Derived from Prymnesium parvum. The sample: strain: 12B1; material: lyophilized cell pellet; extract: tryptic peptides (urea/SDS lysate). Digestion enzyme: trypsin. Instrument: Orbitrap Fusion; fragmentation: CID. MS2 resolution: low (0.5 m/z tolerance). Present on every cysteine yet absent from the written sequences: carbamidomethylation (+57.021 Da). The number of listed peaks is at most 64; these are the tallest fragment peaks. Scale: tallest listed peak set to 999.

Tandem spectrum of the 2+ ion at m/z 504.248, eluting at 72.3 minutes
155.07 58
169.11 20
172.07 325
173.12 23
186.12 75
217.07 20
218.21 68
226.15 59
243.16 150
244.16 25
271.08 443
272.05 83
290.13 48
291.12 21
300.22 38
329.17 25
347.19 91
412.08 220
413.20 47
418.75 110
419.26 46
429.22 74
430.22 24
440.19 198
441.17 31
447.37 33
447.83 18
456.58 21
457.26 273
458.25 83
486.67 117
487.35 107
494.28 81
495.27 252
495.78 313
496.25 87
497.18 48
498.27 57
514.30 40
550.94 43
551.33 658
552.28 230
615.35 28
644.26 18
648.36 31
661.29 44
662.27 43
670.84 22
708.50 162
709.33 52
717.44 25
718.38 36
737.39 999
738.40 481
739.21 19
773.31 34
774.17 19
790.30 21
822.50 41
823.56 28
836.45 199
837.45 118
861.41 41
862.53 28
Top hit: GNVWGFEAK, secure
Modified residues: none
Chemical formula: C47H66N12O13
Monoisotopic mass: 1006.4872 Da
Share of listed intensity explained: 71%
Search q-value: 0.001
Specificity: one end was not made by the enzyme
Ions assigned:
737.39: y6
551.33: y5
738.40: y6 13C
271.08: b3
172.07: b2
457.26: b4
495.27: prec-H2O 2+
552.28: y5 13C
836.45: y7
440.19: b4-NH3
243.16: a3
837.45: y7 13C
418.75: y7 2+
347.19: y3
458.25: b4 13C
494.28: y4
429.22: a4
218.21: y2
155.07: b2-NH3
661.29: b6
861.41: b8
514.30: b5
773.31: b7-NH3
441.17: b4-NH3 13C
862.53: b8 13C
329.17: y3-H2O
790.30: b7
774.17: b7-NH3 13C
644.26: b6-NH3